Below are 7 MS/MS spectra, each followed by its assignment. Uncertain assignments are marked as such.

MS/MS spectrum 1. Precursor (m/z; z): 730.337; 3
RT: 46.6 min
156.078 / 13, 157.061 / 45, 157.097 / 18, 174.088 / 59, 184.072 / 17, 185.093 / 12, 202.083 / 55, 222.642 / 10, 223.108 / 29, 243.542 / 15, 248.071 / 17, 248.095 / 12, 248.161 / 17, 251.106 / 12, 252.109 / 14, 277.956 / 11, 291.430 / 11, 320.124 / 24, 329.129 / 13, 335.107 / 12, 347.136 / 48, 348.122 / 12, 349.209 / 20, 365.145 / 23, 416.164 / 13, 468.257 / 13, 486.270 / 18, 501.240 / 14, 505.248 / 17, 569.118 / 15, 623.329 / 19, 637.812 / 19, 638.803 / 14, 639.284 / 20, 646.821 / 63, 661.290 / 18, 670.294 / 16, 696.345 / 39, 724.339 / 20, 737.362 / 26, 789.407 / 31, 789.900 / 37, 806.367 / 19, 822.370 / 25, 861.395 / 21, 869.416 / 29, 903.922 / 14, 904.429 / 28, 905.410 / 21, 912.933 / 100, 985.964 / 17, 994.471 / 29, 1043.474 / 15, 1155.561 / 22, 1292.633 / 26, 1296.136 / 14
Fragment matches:
y2 +TK 248.161
y3 +T 349.209
y4 +H 486.270
y5 +H 623.329
y6 +N 737.362
y10 1155.561
y11 +H 1292.633
y11(2+) 646.821
y12(2+) +V 696.345
y14(2+) +SV 789.407
y15(2+) +C(cam) 869.416
y16(2+) +S 912.933
y17(2+) +Y 994.471
b2 +NS 202.083
b3 +Y 365.145
y4-H2O 468.257
y11-H2O(2+) 637.812
y16-H2O(2+) 903.922
y16-NH3(2+) 904.429
y17-NH3(2+) 985.964
b2-H2O 184.072
b3-H2O 347.136
b3-NH3 348.122
a2 174.088
precursor-H2O(3+) 724.339
int. SC(cam) 248.071
int. HN 252.109
Candidate: NSYSC(cam)SVVHE(-h2o)GLHNHHTTK 85%
Modifications: carbamidomethylation on C5 and dehydration on E10
Formula: C92H137N31O30S
Share of listed intensity explained: 61%
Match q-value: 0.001

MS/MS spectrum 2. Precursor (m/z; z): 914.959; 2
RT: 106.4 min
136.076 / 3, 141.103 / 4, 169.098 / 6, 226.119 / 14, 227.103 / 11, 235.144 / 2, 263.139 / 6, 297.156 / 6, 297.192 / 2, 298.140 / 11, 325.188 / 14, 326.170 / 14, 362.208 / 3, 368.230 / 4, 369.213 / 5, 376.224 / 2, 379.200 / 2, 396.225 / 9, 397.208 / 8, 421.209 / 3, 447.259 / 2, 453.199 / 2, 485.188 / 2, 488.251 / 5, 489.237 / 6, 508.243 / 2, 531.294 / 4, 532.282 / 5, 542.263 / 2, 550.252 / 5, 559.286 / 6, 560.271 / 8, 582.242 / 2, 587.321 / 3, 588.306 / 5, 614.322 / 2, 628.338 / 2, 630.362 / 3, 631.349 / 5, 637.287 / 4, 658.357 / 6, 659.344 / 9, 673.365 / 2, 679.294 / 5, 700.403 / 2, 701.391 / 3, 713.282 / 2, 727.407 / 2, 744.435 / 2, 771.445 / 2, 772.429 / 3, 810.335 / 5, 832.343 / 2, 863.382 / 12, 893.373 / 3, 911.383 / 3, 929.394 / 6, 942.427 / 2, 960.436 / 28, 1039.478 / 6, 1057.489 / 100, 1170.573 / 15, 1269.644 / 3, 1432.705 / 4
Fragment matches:
y3 +MTK 379.200
y4 +E 508.243
y5 +E 637.287
y7 +PE 863.382
y8 +P 960.436
y9 +P 1057.489
y10 +L 1170.573
y11 +V 1269.644
y12 +Y 1432.705
b2 +AP 169.098
b3 +Q(deam) 298.140
b4 +V 397.208
b5 +Y 560.271
b6 +V 659.344
b7 +L 772.429
y8-H2O 942.427
y9-H2O 1039.478
b5-H2O 542.263
a2 141.103
a4 369.213
a6 631.349
a7 744.435
int. PQ(deam) 227.103
int. VY-CO 235.144
int. VY 263.139
int. PQ(deam)V 326.170
int. VYV 362.208
int. YVL 376.224
int. PPPE 421.209
int. PPEE 453.199
int. PEEE 485.188
int. PQ(deam)VY 489.237
int. PPPEE 550.252
int. PPEEE 582.242
int. PQ(deam)VYV 588.306
int. PPPEEE 679.294
int. PQ(deam)VYVL 701.391
int. PPEEEM 713.282
imm Y 136.076
Candidate: APQ(deam)VYVLPPPEEEMTK 60% or APQVYVLPPPEEEMTK with an M+1 precursor 35%
The extra dalton could be deamidation or an isotope peak.

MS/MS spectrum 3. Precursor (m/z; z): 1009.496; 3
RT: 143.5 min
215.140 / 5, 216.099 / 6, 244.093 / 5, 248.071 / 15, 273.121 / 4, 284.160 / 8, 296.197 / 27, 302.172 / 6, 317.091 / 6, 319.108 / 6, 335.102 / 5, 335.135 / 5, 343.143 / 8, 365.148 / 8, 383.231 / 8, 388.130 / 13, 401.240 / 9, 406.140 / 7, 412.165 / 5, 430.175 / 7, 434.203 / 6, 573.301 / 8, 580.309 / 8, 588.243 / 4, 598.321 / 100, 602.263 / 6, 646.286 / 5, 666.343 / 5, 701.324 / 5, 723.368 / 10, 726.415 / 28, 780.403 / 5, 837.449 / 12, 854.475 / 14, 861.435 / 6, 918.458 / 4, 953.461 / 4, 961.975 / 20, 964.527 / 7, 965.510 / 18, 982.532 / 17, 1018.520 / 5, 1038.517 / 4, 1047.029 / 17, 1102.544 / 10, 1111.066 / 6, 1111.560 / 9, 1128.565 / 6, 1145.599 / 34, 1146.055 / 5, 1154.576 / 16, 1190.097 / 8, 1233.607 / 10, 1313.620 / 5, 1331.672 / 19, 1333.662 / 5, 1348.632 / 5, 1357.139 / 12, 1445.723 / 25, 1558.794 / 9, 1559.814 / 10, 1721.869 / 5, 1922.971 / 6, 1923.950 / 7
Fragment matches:
y6 598.321
y7 +K 726.415
y8 +Q 854.475
y9 +Q 982.532
y10 +Y 1145.599
y10(2+) 573.301
y11 +W 1331.672
y11(2+) 666.343
y12 +N 1445.723
y12(2+) 723.368
y13 +L 1558.794
y14 +Y 1721.869
y14(2+) 861.435
y15(2+) +N 918.458
y16(2+) +S 961.975
y17(2+) +I 1018.520
y18(2+) +G 1047.029
y19(2+) +Q 1111.066
y20(2+) +S 1154.576
y21(2+) +A 1190.097
y22(2+) +S 1233.607
y23(2+) +C(cam) 1313.620
y24(2+) +S 1357.139
b4 401.240
y6-H2O 580.309
y8-NH3 837.449
y9-H2O 964.527
y9-NH3 965.510
y10-NH3 1128.565
y16-NH3(2+) 953.461
y18-NH3(2+) 1038.517
y19-NH3(2+) 1102.544
y20-NH3(2+) 1146.055
y24-NH3(2+) 1348.632
b3-H2O 296.197
b4-H2O 383.231
b7-H2O 701.324
int. TI 215.140
int. SQ 216.099
int. SC(cam) 248.071
int. SQG 273.121
int. TIS-H2O 284.160
int. TIS 302.172
int. SC(cam)S-H2O 317.091
int. C(cam)SA 319.108
int. SC(cam)S 335.102
int. SNY 365.148
int. SC(cam)SA 406.140
y19(2+) 13C 1111.560
Candidate: VTISC(cam)SASQGISNYLNWYQQKPD(-h2o)GTVK 55% or VTISC(cam)SASQGISNYLNWYQQKPDGT(-h2o)VK 30%
The site of the modification is ambiguous.

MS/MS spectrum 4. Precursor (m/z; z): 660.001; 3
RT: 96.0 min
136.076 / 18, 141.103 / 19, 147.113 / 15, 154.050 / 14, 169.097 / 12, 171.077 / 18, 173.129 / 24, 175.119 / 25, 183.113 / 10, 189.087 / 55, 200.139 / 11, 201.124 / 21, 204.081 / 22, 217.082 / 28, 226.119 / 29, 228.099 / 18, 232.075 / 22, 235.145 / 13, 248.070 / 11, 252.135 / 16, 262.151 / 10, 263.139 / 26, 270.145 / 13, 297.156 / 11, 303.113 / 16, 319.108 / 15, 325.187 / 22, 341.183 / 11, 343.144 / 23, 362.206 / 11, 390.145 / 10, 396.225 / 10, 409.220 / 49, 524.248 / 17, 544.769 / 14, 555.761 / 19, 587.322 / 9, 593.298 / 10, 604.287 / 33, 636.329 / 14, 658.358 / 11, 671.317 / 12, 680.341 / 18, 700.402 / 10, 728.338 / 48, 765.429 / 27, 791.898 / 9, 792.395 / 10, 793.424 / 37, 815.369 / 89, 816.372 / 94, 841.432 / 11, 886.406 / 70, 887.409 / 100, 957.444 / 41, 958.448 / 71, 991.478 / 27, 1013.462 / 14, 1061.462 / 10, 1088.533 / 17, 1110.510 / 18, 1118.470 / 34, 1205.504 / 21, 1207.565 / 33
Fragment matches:
y1 +K 147.113
y8 1013.462
y9 +P 1110.510
y9(2+) 555.761
y10 +P 1207.565
y10(2+) 604.287
y13(2+) +YVL 791.898
y14(2+) +V 841.432
y16(3+) +PQ 636.329
b2 +AP 169.097
b3 +Q 297.156
b4 +V 396.225
b6 +YV 658.358
a2 141.103
imm Y 136.076
y13(2+) 13C 792.395
Candidate: APQVYVLPPPEEEMTKK plus a sodium ion in place of a proton (+21.982 Da), site not determined 90%

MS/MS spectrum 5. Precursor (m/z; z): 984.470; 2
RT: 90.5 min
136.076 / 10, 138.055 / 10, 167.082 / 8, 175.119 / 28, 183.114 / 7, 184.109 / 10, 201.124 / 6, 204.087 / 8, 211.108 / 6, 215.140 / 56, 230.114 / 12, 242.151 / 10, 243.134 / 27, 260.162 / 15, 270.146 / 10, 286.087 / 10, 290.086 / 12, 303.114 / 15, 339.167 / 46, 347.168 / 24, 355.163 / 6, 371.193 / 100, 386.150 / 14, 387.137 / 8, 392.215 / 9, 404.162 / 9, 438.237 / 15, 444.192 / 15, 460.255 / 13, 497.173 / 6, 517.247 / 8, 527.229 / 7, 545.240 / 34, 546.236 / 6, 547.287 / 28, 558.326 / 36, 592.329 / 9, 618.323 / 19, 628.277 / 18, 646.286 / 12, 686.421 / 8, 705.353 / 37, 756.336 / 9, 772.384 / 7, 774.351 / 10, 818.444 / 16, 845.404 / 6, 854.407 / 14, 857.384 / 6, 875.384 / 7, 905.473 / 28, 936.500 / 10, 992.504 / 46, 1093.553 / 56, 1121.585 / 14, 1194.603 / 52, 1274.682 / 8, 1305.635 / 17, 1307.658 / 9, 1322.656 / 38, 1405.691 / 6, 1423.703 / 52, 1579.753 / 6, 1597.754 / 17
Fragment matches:
y1 +R 175.119
y3 +GD 347.168
y4 +L 460.255
y5 +S 547.287
y6 +A 618.323
y7 +S 705.353
y8 +L 818.444
y9 +S 905.473
y10 +S 992.504
y11 +T 1093.553
y12 +T 1194.603
y13 +Q 1322.656
y14 +T 1423.703
b4 545.240
b5 +T 646.286
b6 +Q 774.351
b7 +T 875.384
y13-NH3 1305.635
y14-H2O 1405.691
b2-H2O 211.108
b3-H2O 339.167
b4-H2O 527.229
b5-H2O 628.277
b6-H2O 756.336
b7-H2O 857.384
a2 201.124
a4 517.247
int. TQ 230.114
int. IQ 242.151
int. QM(cam)TQ 546.236
Candidate: DIQM(cam)TQTTSSLSASLGDR 70%

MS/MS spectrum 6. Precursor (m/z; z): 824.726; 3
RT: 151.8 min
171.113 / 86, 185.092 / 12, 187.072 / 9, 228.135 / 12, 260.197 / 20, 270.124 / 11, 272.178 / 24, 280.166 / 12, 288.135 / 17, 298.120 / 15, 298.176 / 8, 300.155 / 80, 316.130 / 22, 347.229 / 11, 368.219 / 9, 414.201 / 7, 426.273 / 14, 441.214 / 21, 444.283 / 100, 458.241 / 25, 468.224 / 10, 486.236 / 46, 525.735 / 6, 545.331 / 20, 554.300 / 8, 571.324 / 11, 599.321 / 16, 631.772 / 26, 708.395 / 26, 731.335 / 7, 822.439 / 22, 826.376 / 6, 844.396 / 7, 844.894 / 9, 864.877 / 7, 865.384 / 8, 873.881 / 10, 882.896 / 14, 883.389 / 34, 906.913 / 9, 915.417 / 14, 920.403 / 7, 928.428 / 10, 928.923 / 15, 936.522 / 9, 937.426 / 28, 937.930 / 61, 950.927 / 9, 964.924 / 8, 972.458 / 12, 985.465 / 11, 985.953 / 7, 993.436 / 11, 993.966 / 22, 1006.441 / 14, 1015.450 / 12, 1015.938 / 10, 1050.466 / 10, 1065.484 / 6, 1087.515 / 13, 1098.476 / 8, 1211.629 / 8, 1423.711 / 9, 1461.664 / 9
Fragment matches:
y2 +LK 260.197
y3 +S 347.229
y4 +P 444.283
y5 +T 545.331
y6 +Y 708.395
y7 +N 822.439
y15(2+) 844.396
y17(2+) +GE 937.426
y18(2+) +I 993.966
b2 +GL 171.113
b3 +E 300.155
b4 +W 486.236
b5 +I 599.321
y4-H2O 426.273
y17-H2O(2+) 928.428
y17-NH3(2+) 928.923
y18-NH3(2+) 985.465
b4-H2O 468.224
a4 458.241
a5 571.324
int. PS 185.092
int. GE 187.072
int. IN 228.135
int. PSL-H2O 280.166
int. EW-CO 288.135
int. EW-H2O 298.120
int. PSL 298.176
int. EW 316.130
int. GEIN 414.201
y15(2+) 13C 844.894
y17(2+) 13C 937.930
Candidate: GLEWIGEINPDSSTINYTPSLK + a calcium ion in place of two protons (+37.947 Da) (site open) 90%

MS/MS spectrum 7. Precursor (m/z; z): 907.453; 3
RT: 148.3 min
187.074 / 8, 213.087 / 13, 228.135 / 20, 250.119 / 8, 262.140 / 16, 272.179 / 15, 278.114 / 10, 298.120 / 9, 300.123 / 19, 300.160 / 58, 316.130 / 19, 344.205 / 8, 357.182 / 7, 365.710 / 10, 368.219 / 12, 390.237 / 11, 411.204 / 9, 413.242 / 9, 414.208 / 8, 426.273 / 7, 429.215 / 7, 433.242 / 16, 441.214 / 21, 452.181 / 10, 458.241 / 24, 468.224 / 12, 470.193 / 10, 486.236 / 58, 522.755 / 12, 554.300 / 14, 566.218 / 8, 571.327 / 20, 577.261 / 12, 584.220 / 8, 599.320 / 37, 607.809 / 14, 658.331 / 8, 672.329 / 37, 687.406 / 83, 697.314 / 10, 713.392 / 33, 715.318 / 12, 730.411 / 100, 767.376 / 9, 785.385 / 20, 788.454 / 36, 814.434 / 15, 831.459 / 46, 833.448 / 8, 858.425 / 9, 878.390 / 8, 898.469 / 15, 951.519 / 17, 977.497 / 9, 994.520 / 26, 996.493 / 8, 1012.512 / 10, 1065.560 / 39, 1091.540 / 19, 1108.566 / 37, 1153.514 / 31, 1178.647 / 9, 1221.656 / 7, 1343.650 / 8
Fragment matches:
y2 +DK 262.140
y3 +K(carb) 433.242
y6 +PSL 730.411
y6(2+) 365.710
y7 +T 831.459
y8 +Y 994.520
y9 +N 1108.566
y10 +I 1221.656
b3 +GLE 300.160
b4 +W 486.236
b5 +I 599.320
b7 +GE 785.385
b8 +I 898.469
b9 +N 1012.512
y6-NH3 713.392
y7-NH3 814.434
y8-NH3 977.497
b4-H2O 468.224
b7-H2O 767.376
a4 458.241
a5 571.327
int. PD 213.087
int. IN 228.135
int. NY-CO 250.119
int. NY 278.114
int. EW-H2O 298.120
int. PDS 300.123
int. EW 316.130
int. LEW-H2O 411.204
int. IGEI 413.242
int. LEW 429.215
Candidate: GLEWIGEINPDSSTINYTPSLK(carb)DK 90%
Modifications: carbamylation on K22
Formula: C120H186N30O42
Share of listed intensity explained: 57%
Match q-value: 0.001

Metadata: Cleavage enzyme: trypsin. Acquired on Q Exactive HF with HCD.